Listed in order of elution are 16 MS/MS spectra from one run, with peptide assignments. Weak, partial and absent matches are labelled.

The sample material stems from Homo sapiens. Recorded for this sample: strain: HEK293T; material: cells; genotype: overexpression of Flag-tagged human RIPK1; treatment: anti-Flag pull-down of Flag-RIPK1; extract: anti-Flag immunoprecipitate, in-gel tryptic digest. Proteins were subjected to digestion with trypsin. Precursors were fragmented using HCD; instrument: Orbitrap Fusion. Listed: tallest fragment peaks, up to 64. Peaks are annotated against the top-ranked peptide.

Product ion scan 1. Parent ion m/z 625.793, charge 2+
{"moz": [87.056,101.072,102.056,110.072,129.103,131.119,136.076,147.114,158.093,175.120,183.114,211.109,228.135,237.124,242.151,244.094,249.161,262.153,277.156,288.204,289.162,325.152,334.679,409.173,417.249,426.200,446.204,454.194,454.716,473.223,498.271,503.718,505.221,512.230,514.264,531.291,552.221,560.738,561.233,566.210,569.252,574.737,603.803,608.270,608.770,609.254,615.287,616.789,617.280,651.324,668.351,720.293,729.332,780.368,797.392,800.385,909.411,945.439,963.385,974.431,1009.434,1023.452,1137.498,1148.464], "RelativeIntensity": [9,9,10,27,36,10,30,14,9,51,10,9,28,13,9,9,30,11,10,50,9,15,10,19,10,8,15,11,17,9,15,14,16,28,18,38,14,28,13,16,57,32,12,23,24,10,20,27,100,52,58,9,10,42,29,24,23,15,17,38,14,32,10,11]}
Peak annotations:
* 87.056 = immonium N
* 102.056 = immonium E
* 110.072 = immonium H
* 158.093 = y1-17
* 175.120 = y1
* 211.109 = b2-17
* 228.135 = b2
* 244.094 = int. NE
* 288.204 = y2
* 325.152 = b3
* 334.679 = y5^2+
* 417.249 = y3
* 426.200 = a4
* 454.194 = b4
* 454.716 = y7-18^2+
* 503.718 = y8-17^2+
* 512.230 = y8^2+
* 514.264 = y4-17
* 531.291 = y4
* 560.738 = y9-17^2+
* 566.210 = b5-17
* 569.252 = y9^2+
* 616.789 = prec-18^2+
* 617.280 = prec-17^2+
* 651.324 = y5-17
* 668.351 = y5
* 720.293 = b6
* 780.368 = y6-17
* 797.392 = y6
* 909.411 = y7-17
* 963.385 = b8
* 1023.452 = y8
* 1137.498 = y9
Leading candidate: LNN(-nh3)EEHNELR
P(correct): 50%

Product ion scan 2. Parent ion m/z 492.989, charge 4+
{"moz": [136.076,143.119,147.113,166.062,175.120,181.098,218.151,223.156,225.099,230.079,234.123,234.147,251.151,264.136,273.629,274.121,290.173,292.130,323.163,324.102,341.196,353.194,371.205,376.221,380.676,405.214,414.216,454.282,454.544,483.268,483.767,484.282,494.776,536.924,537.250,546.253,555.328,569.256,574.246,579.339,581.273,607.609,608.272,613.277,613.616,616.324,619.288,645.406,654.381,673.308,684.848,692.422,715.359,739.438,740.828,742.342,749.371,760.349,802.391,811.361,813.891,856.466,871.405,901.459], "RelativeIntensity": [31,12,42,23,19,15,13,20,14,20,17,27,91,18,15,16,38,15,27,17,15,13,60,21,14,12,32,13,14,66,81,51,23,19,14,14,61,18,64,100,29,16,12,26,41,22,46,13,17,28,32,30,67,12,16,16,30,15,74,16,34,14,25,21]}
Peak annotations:
* 147.113 = y1
* 218.151 = y2
* 376.221 = y4
* 494.776 = y9^2+
* 581.273 = y15^3+
* 616.324 = y11^2+
* 619.288 = y16^3+
* 684.848 = y12^2+
* 749.371 = y13^2+
* 813.891 = y14^2+
* 871.405 = y15^2+
Leading candidate: LNN(deam)EEHNELREVDGTAK
P(correct): 60%
Next best: LN(deam)NEEHNELREVDGTAK, 40%
The site of the modification is ambiguous.

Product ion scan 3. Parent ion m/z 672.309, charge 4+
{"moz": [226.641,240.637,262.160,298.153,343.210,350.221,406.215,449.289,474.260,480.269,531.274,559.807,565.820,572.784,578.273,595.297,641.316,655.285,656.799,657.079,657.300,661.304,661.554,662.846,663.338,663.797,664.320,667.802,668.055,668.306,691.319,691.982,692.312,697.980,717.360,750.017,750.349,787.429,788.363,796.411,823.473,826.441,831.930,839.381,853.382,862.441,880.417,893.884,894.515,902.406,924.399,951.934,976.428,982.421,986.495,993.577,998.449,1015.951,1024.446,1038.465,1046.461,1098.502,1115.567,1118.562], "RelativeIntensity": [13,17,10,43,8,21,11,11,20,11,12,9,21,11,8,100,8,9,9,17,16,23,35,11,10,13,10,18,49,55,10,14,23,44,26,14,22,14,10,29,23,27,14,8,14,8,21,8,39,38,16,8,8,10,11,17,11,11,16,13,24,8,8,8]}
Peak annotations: no ion series assigned
Leading candidate: no reliable match

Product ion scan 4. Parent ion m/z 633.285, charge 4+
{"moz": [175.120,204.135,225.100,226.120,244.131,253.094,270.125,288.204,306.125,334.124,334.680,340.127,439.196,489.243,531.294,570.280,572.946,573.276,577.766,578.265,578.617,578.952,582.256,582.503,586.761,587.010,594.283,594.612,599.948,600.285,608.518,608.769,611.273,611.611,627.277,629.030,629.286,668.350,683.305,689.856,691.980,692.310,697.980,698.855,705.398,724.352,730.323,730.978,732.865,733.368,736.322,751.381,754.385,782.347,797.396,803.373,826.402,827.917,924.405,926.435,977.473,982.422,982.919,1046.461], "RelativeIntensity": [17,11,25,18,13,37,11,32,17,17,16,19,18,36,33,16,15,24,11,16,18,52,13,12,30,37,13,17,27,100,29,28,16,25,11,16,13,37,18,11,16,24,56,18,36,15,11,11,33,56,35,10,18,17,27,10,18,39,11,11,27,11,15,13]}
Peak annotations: no ion series assigned
Leading candidate: unidentified

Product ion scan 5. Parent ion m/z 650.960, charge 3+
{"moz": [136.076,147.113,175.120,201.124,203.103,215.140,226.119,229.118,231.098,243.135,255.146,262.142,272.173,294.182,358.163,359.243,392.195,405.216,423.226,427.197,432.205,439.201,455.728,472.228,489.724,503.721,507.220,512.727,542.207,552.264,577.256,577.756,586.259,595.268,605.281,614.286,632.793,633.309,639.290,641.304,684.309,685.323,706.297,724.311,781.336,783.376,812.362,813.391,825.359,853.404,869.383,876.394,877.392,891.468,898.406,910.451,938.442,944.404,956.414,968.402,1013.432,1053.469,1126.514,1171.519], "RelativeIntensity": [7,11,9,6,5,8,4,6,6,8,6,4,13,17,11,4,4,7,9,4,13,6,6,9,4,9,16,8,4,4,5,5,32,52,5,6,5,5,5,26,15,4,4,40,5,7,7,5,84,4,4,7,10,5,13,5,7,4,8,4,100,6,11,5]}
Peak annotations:
* 136.076 = immonium Y
* 175.120 = y1
* 201.124 = int. DI-28
* 203.103 = int. TE-28
* 215.140 = int. IT
* 229.118 = int. DI
* 231.098 = int. TE
* 255.146 = y2-17
* 272.173 = y2
* 392.195 = b7^2+
* 432.205 = y3
* 472.228 = b4
* 507.220 = b9^2+
* 542.207 = int. PDVDD
* 577.256 = y4-18
* 595.268 = y4
* 605.281 = b11-18^2+
* 614.286 = b11^2+
* 684.309 = b6
* 706.297 = y5-18
* 724.311 = y5
* 783.376 = b7
* 825.359 = y6
* 898.406 = b8
* 938.442 = y7
* 1013.432 = b9
* 1053.469 = y8
* 1126.514 = b10
Leading candidate: (cam)-SGNRPDVDDITEYC(cam)PR
P(correct): 65%

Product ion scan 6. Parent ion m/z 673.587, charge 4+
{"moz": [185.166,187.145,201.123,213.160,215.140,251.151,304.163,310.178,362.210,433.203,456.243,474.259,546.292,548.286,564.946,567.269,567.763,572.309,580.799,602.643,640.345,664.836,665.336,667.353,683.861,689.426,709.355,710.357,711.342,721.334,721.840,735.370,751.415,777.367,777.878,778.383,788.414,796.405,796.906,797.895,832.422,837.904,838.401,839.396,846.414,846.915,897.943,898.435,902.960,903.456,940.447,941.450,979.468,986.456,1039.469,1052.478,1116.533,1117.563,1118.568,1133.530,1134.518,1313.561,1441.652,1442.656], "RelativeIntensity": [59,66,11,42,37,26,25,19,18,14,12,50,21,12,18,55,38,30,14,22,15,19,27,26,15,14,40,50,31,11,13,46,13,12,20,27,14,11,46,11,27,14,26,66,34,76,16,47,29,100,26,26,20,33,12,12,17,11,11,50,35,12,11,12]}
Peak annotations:
* 456.243 = y4-18
* 474.259 = y4
* 572.309 = b6
* 735.370 = b7
* 796.405 = y14^2+
* 898.435 = b8
Leading candidate: KN(deam)GGTLYYMAPEHLNDVNAKPTEK
P(correct): 30%
Next best: KNGGTLYYMAPEHLNDVN(deam)AKPTEK, 25%
The site of the modification is ambiguous.

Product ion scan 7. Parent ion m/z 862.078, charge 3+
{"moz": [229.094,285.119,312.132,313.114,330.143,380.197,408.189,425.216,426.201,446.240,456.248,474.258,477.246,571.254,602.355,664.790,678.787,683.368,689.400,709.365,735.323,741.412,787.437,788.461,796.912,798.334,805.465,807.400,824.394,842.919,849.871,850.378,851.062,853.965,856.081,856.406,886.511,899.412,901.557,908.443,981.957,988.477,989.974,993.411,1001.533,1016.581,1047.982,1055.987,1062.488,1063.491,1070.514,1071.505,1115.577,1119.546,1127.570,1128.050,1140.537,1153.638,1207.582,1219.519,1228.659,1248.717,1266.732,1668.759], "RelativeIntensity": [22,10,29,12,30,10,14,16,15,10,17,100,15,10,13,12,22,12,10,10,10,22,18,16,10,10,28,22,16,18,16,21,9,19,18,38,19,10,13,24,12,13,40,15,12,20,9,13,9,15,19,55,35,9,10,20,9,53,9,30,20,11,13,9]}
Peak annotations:
* 229.094 = b3
* 312.132 = b4-18
* 313.114 = b4-17
* 330.143 = b4
* 425.216 = b5-18
* 426.201 = b5-17
* 456.248 = y4-18
* 474.258 = y4
* 602.355 = y5
* 678.787 = b12^2+
* 683.368 = y12^2+
* 735.323 = b13^2+
* 787.437 = y7
* 807.400 = y14^2+
* 842.919 = y15^2+
* 849.871 = b15^2+
* 850.378 = b15^2+ iso1
* 856.081 = prec-18^3+
* 856.406 = prec-17^3+
* 886.511 = y8
* 899.412 = b16^2+
* 908.443 = y16^2+
* 989.974 = y17^2+
* 1001.533 = y9
* 1055.987 = b19^2+
* 1062.488 = y18-18^2+
* 1071.505 = y18^2+
* 1115.577 = y10
* 1119.546 = y19-17^2+
* 1128.050 = y19^2+
* 1219.519 = b11
* 1228.659 = y11
Leading candidate: NGGTLYYMAPEHLNDVNAKPTEK and a sodium ion in place of a proton (+21.982 Da), position not fixed by the fragments
P(correct): 90%

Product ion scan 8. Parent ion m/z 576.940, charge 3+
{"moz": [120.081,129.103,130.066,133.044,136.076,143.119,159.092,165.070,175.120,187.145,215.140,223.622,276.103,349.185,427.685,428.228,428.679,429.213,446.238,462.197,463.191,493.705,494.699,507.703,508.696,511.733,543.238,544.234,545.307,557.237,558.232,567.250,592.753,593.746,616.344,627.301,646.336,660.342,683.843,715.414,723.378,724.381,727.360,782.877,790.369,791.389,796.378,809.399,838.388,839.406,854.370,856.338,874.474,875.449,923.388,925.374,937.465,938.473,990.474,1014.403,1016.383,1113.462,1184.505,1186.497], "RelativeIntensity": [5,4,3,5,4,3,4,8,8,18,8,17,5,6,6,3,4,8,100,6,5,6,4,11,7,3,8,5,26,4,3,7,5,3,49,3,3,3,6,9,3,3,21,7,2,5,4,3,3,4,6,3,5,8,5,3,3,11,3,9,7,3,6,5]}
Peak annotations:
* 133.044 = immonium C(cam)
* 175.120 = y1
* 223.622 = y4^2+
* 276.103 = b2
* 349.185 = y3
* 428.228 = y4-18
* 429.213 = y4-17
* 446.238 = y4
* 545.307 = y5
* 616.344 = y6
* 627.301 = y11^2+
* 683.843 = y12^2+
* 715.414 = y7
* 727.360 = y13^2+
* 782.877 = y14-17^2+
* 790.369 = b7-64
* 791.389 = y14^2+
* 854.370 = b7
* 875.449 = y8
* 1014.403 = b8
* 1184.505 = b10
Leading candidate: M(ox)QSLQLDC(cam)VAVPSSR with a sodium ion in place of a proton (+21.982 Da); the site is not settled
P(correct): 90%

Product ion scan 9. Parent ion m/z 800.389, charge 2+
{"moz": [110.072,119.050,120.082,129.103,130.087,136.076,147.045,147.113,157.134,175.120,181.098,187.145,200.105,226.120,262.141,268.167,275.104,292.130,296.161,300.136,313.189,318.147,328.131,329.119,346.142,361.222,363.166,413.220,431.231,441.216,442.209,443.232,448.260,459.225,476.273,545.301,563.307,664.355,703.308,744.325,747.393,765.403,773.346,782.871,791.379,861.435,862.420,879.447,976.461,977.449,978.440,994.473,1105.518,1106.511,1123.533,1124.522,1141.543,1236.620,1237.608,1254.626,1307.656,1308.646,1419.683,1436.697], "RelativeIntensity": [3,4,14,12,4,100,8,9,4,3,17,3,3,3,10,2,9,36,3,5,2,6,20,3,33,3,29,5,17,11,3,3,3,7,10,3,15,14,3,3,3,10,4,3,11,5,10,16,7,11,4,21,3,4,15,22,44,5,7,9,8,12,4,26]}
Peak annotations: no ion series assigned
Leading candidate: unidentified

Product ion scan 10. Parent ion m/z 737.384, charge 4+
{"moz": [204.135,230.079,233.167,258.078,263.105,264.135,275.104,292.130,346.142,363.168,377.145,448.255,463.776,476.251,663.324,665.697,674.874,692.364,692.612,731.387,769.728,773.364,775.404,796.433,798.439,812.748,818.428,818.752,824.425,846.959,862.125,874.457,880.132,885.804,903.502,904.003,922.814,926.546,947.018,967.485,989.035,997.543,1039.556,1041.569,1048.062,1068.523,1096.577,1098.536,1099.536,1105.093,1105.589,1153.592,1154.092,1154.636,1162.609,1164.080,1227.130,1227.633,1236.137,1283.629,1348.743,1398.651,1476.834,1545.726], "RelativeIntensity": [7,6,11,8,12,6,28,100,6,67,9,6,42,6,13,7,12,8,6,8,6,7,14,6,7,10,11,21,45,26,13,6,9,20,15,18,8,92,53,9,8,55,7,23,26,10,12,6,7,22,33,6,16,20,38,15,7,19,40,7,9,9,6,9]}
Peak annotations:
* 204.135 = y2
* 230.079 = int. DN
* 263.105 = int. FD
* 264.135 = a2
* 275.104 = b2-17
* 292.130 = b2
* 346.142 = b3-17
* 363.168 = b3
* 377.145 = int. FDN
* 448.255 = a4
* 463.776 = y8^2+
* 476.251 = b4
* 674.874 = y11^2+
* 775.404 = y20^3+
* 796.433 = y13^2+
* 824.425 = y21^3+
* 846.959 = y14^2+
* 862.125 = y22^3+
* 885.804 = y23^3+
* 903.502 = y15^2+
* 904.003 = y15^2+ iso1
* 926.546 = y8
* 947.018 = y16^2+
* 989.035 = y17-17^2+
* 997.543 = y17^2+
* 1039.556 = y18-17^2+
* 1041.569 = y9
* 1048.062 = y18^2+
* 1096.577 = y19-17^2+
* 1105.093 = y19^2+
* 1105.589 = y19^2+ iso1
* 1153.592 = y20-18^2+
* 1154.092 = y20-17^2+
* 1162.609 = y20^2+
* 1227.130 = y21-18^2+
* 1227.633 = y21-17^2+
* 1236.137 = y21^2+
* 1348.743 = y11
* 1476.834 = y12
Leading candidate: YQAIFDNTTSLTDKH(cam)LDPIRENLGK
P(correct): 70%

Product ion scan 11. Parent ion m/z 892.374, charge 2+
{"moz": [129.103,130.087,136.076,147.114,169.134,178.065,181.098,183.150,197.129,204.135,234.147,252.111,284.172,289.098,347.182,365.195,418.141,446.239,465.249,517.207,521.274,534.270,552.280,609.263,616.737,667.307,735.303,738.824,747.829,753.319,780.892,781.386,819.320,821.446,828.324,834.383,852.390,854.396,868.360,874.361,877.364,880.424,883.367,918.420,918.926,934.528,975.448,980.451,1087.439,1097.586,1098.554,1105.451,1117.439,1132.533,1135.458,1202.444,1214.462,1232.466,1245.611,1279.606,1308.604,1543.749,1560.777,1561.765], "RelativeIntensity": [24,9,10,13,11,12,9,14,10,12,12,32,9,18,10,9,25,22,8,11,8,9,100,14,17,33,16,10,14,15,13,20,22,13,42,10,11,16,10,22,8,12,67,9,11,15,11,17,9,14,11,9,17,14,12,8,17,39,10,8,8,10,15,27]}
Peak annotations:
* 129.103 = y1-18
* 130.087 = y1-17
* 147.114 = y1
* 204.135 = y2
* 465.249 = y5
* 534.270 = y6-18
* 552.280 = y6
* 667.307 = y7
* 738.824 = y14-18^2+
* 747.829 = y14^2+
* 883.367 = prec-18^2+
* 1117.439 = b10
* 1214.462 = b11-18
* 1232.466 = b11
Leading candidate: SSDFLESAELDSGGFGK and a calcium ion in place of two protons (+37.947 Da), position not fixed by the fragments
P(correct): 40%

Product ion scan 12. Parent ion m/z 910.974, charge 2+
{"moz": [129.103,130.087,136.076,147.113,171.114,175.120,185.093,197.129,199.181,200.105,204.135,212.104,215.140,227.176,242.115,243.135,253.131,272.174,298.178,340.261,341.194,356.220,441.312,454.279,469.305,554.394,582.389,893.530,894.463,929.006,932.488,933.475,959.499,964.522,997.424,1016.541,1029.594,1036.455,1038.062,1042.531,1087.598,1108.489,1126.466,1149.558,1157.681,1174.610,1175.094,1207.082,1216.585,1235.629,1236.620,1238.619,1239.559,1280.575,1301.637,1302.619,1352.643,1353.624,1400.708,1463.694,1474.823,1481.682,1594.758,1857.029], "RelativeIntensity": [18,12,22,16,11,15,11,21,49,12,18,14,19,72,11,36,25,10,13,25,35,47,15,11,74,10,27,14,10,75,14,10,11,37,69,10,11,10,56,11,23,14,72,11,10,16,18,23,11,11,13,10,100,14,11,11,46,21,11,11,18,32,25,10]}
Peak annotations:
* 129.103 = y1-18
* 130.087 = y1-17
* 136.076 = immonium Y
* 147.113 = y1
* 199.181 = a2
* 204.135 = y2
* 215.140 = int. LE-28
* 227.176 = b2
* 243.135 = int. LE
* 340.261 = b3
* 341.194 = y3
* 356.220 = int. ILE
* 441.312 = a4
* 454.279 = y4
* 469.305 = b4
* 554.394 = a5
* 582.389 = b5
* 997.424 = y8
* 1126.466 = y9
* 1239.559 = y10
* 1352.643 = y11
* 1481.682 = y12
* 1594.758 = y13
Leading candidate: IILEIIEGM(diox)C(cam)YLHGK
P(correct): 90%
Modified residues: dioxidation on M9 and carbamidomethylation on C10 | Order not fixed by the main ion series: G8-Y11

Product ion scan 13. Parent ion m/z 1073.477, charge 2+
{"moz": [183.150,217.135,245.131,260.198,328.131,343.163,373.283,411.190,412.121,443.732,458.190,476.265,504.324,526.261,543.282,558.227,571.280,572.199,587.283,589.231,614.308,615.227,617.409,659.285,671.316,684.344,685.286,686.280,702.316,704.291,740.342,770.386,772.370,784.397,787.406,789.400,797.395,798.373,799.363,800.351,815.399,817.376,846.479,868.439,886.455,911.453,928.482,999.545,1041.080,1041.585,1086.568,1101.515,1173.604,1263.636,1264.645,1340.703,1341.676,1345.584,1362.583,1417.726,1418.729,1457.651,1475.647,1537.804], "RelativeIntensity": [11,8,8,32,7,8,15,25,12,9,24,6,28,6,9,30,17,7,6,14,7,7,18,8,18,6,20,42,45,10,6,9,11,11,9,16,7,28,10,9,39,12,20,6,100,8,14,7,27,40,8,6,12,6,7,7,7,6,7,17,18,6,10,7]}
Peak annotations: no ion series assigned
Leading candidate: unassigned

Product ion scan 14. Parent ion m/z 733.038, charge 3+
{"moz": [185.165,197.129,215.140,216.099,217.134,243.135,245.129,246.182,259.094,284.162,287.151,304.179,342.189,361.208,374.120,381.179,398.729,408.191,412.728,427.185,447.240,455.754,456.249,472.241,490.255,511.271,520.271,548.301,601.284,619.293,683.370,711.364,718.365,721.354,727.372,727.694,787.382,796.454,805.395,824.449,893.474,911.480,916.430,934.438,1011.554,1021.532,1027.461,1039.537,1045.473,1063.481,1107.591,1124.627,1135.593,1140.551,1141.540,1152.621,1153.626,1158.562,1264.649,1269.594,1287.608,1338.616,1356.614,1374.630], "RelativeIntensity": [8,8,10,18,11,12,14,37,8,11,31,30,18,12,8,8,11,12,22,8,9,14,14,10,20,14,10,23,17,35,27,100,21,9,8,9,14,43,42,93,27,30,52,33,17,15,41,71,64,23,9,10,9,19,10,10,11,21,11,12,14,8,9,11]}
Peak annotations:
* 216.099 = int. SQ
* 217.134 = int. PF-28
* 245.129 = int. PF
* 246.182 = y2
* 259.094 = int. EE
* 287.151 = b2-17
* 304.179 = b2
* 361.208 = y3
* 374.120 = int. EED
* 408.191 = int. PFY
* 412.728 = b6^2+
* 427.185 = int. E(-h2o)ESV
* 447.240 = b7-18^2+
* 456.249 = b7^2+
* 472.241 = y4-18
* 490.255 = y4
* 511.271 = b8-18^2+
* 520.271 = b8^2+
* 548.301 = b4
* 601.284 = y5-18
* 619.293 = y5
* 683.370 = a5
* 711.364 = b5
* 718.365 = y6
* 787.382 = y7-18
* 796.454 = a6
* 805.395 = y7
* 824.449 = b6
* 893.474 = b7-18
* 911.480 = b7
* 916.430 = y8-18
* 934.438 = y8
* 1021.532 = b8-18
* 1027.461 = y9-18
* 1039.537 = b8
* 1045.473 = y9
* 1124.627 = a9
* 1135.593 = b9-17
* 1140.551 = y10-18
* 1141.540 = y10-17
* 1152.621 = b9
* 1153.626 = b9 iso1
* 1158.562 = y10
* 1269.594 = y11-17
* 1356.614 = y12-17
Leading candidate: FRPFYLSQLE(-h2o)ESVEEDVK
P(correct): 55%
Next best: FRPFYLSQLEE(-h2o)SVEEDVK, 20%; FRPFYLSQLEES(-h2o)VEEDVK, 10%
The site of the modification is ambiguous.

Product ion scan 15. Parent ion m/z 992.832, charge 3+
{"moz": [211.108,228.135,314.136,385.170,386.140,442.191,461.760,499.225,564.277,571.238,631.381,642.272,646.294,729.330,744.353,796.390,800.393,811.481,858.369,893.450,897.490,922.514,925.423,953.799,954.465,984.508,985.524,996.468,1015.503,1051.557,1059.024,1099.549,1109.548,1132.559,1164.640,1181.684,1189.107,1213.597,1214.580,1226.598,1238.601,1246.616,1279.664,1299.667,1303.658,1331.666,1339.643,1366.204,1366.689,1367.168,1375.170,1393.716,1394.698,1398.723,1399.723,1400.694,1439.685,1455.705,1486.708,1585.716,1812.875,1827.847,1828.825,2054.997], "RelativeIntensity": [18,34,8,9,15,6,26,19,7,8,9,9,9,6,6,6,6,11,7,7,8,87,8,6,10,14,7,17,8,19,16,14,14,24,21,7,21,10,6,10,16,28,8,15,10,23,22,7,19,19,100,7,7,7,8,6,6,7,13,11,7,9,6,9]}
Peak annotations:
* 211.108 = b2-17
* 228.135 = b2
* 461.760 = y8^2+
* 631.381 = y5
* 893.450 = y15^2+
* 922.514 = y8
* 1015.503 = y17^2+
* 1051.557 = y9
* 1059.024 = y18^2+
* 1132.559 = y19^2+
* 1164.640 = y10
* 1189.107 = y20^2+
* 1246.616 = y21^2+
* 1279.664 = y11
* 1331.666 = y23^2+
* 1375.170 = y24^2+
* 1393.716 = y12
* 1812.875 = b16
* 2054.997 = b18
Leading candidate: VQSGLDLFSMLLEQNDLEPGHTELLR plus a sodium ion in place of a proton (+21.982 Da), site not determined
P(correct): 90%

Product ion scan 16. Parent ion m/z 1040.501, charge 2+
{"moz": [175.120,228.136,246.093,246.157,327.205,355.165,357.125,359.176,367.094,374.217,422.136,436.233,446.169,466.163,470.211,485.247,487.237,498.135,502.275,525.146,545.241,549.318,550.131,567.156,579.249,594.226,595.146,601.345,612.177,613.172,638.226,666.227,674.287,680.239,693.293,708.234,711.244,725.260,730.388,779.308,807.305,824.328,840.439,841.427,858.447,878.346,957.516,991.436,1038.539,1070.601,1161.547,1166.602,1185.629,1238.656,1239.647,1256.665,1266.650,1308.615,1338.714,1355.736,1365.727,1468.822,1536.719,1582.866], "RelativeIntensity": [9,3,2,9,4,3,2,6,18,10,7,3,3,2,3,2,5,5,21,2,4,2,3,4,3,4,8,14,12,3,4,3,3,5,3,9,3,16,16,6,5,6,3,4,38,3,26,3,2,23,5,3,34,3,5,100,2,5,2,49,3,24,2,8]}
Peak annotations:
* 175.120 = y1
* 228.136 = int. NL
* 246.093 = int. MN
* 246.157 = y2
* 327.205 = int. NLV
* 359.176 = int. MNL
* 367.094 = b3
* 374.217 = y3
* 485.247 = y4-17
* 487.237 = int. QMNL
* 498.135 = b4
* 502.275 = y4
* 525.146 = int. C(triox)QMN
* 595.146 = b5-17
* 601.345 = y5
* 612.177 = b5
* 708.234 = b6-17
* 725.260 = b6
* 730.388 = y6
* 807.305 = b7-17
* 824.328 = b7
* 840.439 = y7-18
* 841.427 = y7-17
* 858.447 = y7
* 878.346 = b8-17
* 957.516 = y8
* 1070.601 = y9
* 1185.629 = y10
* 1238.656 = y11-18
* 1239.647 = y11-17
* 1256.665 = y11
* 1338.714 = y12-17
* 1355.736 = y12
* 1468.822 = y13
* 1582.866 = y14
Leading candidate: SC(triox)QMNLVADLVQEVQQAR
P(correct): 85%
Modified residues: trioxidation on C2 | Order not fixed by the main ion series: S1-Q3